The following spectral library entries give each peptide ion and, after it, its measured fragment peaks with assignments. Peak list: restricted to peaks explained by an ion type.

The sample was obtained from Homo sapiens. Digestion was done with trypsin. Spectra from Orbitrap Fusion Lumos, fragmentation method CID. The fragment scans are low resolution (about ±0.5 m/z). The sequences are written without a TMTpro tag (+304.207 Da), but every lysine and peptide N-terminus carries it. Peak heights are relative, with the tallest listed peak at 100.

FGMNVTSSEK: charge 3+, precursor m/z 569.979
- 377.59; 15 y4++ or b4++
- 418.09; 11 b5-H2O++
- 427.07; 22 b5++
- 428.06; 25 y5++
- 451.18; 100 y1
- 477.78; 66 y6++ or b6++
- 512.26; 89 b7-H2O++
- 521.11; 39 b7++
- 555.85; 80 b8-H2O++
- 563.80; 23 precursor-H2O+++
- 580.21; 44 y2
- 620.30; 93 b9-H2O++
- 629.25; 28 b9++ or y9++
- 667.34; 22 y3
- 754.32; 21 y4
- 853.29; 17 b5
P(correct): 0.99